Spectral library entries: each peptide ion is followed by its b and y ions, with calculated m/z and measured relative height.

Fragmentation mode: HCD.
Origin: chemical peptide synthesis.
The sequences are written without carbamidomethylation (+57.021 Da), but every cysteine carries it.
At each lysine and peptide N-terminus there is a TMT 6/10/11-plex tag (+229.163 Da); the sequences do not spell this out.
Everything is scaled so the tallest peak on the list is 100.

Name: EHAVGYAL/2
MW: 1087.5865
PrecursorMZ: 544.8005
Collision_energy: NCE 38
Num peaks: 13
132.102 12 y(1)
203.139 18 y(2)
333.692 23 b(4)^2
359.213 9 b(1)
362.203 100 b(5)^2
443.735 8 b(6)^2
479.253 2 b(7)^2
496.272 48 b(2)
567.309 55 b(3)
666.377 17 b(4)
723.399 45 b(5)
886.462 7 b(6)
957.499 2 b(7)

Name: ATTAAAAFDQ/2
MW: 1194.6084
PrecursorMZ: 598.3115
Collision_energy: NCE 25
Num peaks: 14
147.076 65 y(1)
262.103 91 y(2)
301.207 2 b(1)
402.255 2 b(2)
409.172 25 y(3)
480.209 6 y(4)
503.303 2 b(3)
551.246 4 y(5)
574.340 14 b(4)
645.377 41 b(5)
716.414 61 b(6)
787.451 100 b(7)
934.520 51 b(8)
1049.547 40 b(9)

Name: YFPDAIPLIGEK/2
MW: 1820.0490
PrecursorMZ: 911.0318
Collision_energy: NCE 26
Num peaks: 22
376.276 23 y(1)
393.234 46 b(1)
505.318 5 y(2)
540.302 83 b(2)
562.340 32 y(3)
637.355 1 b(3)
675.424 9 y(4)
714.919 7 y(11)^2
752.382 51 b(4)
788.508 2 y(5)
823.419 22 b(5)
885.561 100 y(6)
936.503 66 b(6)
998.645 9 y(7)
1069.682 37 y(8)
1146.640 5 b(8)
1184.709 3 y(9)
1259.724 10 b(9)
1281.762 48 y(10)
1316.745 1 b(10)
1428.830 15 y(11)
1445.788 5 b(11)

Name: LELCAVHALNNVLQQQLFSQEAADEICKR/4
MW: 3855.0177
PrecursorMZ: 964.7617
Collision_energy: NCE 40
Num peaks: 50
175.119 8 y(1)
343.254 7 b(1)
403.249 3 y(4)^2
467.771 9 y(5)^2
472.297 14 b(2)
525.284 2 y(6)^2
526.792 62 b(7)^2
532.377 4 y(2)
562.310 40 b(8)^2
585.381 13 b(3)
596.321 7 y(8)^2
618.852 15 b(9)^2
660.843 2 y(9)^2
675.874 17 b(10)^2
692.407 6 y(3)
724.872 6 y(10)^2
732.895 26 b(11)^2
745.412 30 b(4)
768.388 10 y(11)^2
782.429 15 b(12)^2
805.492 6 y(4)
816.449 75 b(5)
838.971 4 b(13)^2
841.922 8 y(12)^2
898.464 6 y(13)^2
903.001 3 b(14)^2
915.517 100 b(6)
934.534 22 y(5)
962.493 5 y(14)^2
967.030 1 b(15)^2
1026.523 3 y(15)^2
1049.561 6 y(6)
1052.576 10 b(7)
1090.552 3 y(16)^2
1120.598 8 y(7)
1123.613 5 b(8)
1147.094 5 y(17)^2
1191.635 14 y(8)
1196.628 1 y(18)^2
1236.697 2 b(9)
1310.671 2 y(20)^2
1320.678 9 y(9)
1350.740 1 b(10)
1448.736 5 y(10)
1464.783 2 b(11)
1535.769 16 y(11)
1676.936 1 b(13)
1682.837 11 y(12)
1795.921 4 y(13)
1923.980 3 y(14)

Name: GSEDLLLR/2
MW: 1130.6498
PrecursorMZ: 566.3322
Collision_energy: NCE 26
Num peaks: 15
175.119 44 y(1)
287.192 2 b(1)
288.203 3 y(2)
374.224 2 b(2)
401.287 2 y(3)
423.240 1 y(7)^2
503.266 9 b(3)
514.371 99 y(4)
618.293 100 b(4)
629.398 8 y(5)
731.377 18 b(5)
758.441 1 y(6)
844.461 34 b(6)
845.473 11 y(7)
957.545 27 b(7)

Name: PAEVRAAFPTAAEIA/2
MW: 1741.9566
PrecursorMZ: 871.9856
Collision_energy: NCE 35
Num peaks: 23
203.139 10 y(2)
398.260 5 b(2)
462.777 3 b(7)^2
527.303 10 b(3)
536.311 9 b(8)^2
584.837 4 b(9)^2
635.361 17 b(10)^2
670.880 34 b(11)^2
672.356 2 y(7)
706.398 39 b(12)^2
770.920 100 b(13)^2
782.472 4 b(5)
827.462 12 b(14)^2
853.509 2 b(6)
924.546 3 b(7)
1071.615 6 b(8)
1117.600 2 y(11)
1216.668 4 y(12)
1340.752 2 b(11)
1345.711 1 y(13)
1411.790 3 b(12)
1416.748 2 y(14)
1540.832 6 b(13)

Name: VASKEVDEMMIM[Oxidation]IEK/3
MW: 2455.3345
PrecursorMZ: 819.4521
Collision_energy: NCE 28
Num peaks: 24
329.239 11 b(1)
376.276 34 y(1)
383.223 8 y(4)^2
400.276 5 b(2)
422.786 3 b(4)^2
439.765 5 y(5)^2
487.308 21 b(3)
505.318 33 y(2)
536.842 18 b(6)^2
594.355 100 b(7)^2
618.402 28 y(3)
658.877 36 b(8)^2
724.397 49 b(9)^2
765.438 31 y(4)
789.917 94 b(10)^2
846.459 65 b(11)^2
878.522 19 y(5)
919.977 21 b(12)^2
976.519 9 b(13)^2
1009.562 6 y(6)
1041.040 7 b(14)^2
1064.559 6 y(14)^2
1187.704 3 b(7)
1269.645 9 y(8)

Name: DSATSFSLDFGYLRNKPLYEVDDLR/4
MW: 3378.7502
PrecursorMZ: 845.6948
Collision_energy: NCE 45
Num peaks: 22
175.119 41 y(1)
288.203 100 y(2)
345.197 15 b(1)
403.230 13 y(3)
432.229 14 b(2)
503.266 16 b(3)
560.288 4 y(9)^2
604.314 15 b(4)
617.325 4 y(5)
691.346 22 b(5)
738.917 1 y(10)^2
746.368 3 y(6)
838.414 7 b(6)
909.431 3 y(7)
925.446 9 b(7)
1022.515 2 y(8)
1038.531 2 b(8)
1040.573 2 y(15)^2
1114.107 2 y(16)^2
1119.568 7 y(9)
1153.557 9 b(9)
1171.621 2 y(17)^2

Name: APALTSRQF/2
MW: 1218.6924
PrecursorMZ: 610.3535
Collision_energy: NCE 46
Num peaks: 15
166.086 13 y(1)
294.145 10 y(2)
301.207 89 b(1)
398.260 16 b(2)
450.246 8 y(3)
463.785 8 b(7)^2
469.297 100 b(3)
537.278 10 y(4)
582.381 61 b(4)
638.326 12 y(5)
683.429 20 b(5)
751.410 13 y(6)
770.461 10 b(6)
822.447 13 y(7)
919.500 44 y(8)

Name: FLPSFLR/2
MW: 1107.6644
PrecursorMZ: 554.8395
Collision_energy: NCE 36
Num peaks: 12
175.119 100 y(1)
288.203 6 y(2)
377.239 70 b(1)
435.271 3 y(3)
490.323 87 b(2)
522.303 3 y(4)
587.375 4 b(3)
619.356 67 y(5)
674.407 63 b(4)
732.440 39 y(6)
821.476 66 b(5)
934.560 26 b(6)